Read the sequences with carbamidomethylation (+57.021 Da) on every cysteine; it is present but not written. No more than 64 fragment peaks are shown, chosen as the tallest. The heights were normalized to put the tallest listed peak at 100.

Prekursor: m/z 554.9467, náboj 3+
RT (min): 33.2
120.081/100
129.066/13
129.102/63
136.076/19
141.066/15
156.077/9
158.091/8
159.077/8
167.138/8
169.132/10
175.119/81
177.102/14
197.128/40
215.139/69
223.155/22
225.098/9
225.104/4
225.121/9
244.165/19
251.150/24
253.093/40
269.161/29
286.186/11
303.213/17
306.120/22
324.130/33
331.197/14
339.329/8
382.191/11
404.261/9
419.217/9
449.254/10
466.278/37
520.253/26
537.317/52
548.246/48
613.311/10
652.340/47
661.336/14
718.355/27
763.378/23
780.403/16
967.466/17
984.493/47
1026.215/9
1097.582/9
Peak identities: y1 +R at 175.12 | y2 +K at 303.21 | y3 +Y at 466.28 | y4 +A at 537.32 | y4^2+ at 269.16 | y5 +D at 652.34 | y6 +Q at 780.40 | y8 +GF at 984.49 | y9 +I at 1097.58 | y1-17 at 158.09 | y2-17 at 286.19 | y3-17 at 449.25 | y6-17 at 763.38 | y6-17^2+ at 382.19 | y8-17 at 967.47 | b2-18 at 225.12 | b5-18 at 548.25 | b6-18 at 661.34 | b7-18 at 718.36 | a2 at 215.14 | internal HI-28 at 223.16 | internal DH-28 at 225.10 | internal HI at 251.15 | internal DH at 253.09 | internal ADH at 324.13 | imm. F at 120.08 | imm. Y at 136.08
Peptide: ELADHIGFQDAYKR - secure
PTMs: none
Monoisotopic mass: 1661.8162 Da
Precursor mass error: +1.3 ppm
Share of listed intensity explained: 73%
Bond coverage: 8 of 13
Source protein: Osteocalcin (Bglap, P04640)
Residues: 80-93
Neutral mass: 1661.818 Da
Specificity: one end was not made by the enzyme

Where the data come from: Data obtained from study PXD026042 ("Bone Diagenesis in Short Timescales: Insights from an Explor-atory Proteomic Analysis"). The analysed material came from Rattus rattus. Recorded for this sample: material: limb bone; extract: acid-insoluble guanidine hydrochloride extract. Cleaved with trypsin. Acquired on Q Exactive HF.